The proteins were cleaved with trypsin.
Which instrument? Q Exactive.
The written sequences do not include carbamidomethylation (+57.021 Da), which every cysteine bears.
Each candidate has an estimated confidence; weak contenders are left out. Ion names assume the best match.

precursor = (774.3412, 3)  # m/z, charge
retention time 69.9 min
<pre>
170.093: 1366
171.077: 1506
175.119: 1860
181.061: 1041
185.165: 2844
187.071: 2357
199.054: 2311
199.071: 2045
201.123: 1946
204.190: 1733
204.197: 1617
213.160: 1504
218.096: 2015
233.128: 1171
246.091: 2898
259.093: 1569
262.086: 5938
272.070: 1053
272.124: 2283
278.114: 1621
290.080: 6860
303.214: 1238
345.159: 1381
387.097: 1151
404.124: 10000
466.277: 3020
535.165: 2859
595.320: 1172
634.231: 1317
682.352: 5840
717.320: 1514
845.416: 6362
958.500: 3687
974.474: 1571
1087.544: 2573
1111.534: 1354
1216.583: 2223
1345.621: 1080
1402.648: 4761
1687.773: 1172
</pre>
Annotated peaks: 303.214 is y2; 466.277 is y3; 595.320 is y4; 682.352 is y5; 845.416 is y6; 958.500 is y7; 1087.544 is y8; 1216.583 is y9; 1345.621 is y10; 1402.648 is y11; 1687.773 is y14; 290.080 is b2; 404.124 is b3; 535.165 is b4; 634.231 is b5; 272.070 is b2-H2O; 387.097 is b3-NH3; 262.086 is a2; 187.071 is int. GE; 218.096 is int. NM-CO; 246.091 is int. NM; 259.093 is int. EE; 272.124 is int. VGD; 345.159 is int. NMV
Potential peptides:
#1 CENMVGDIGEEELYSEYRK (near certain)
Molecular formula: C97H149N25O37S2
Precursor error: +1.3 ppm
Explained intensity: 73%
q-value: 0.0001
Neutral mass: 2320.002 Da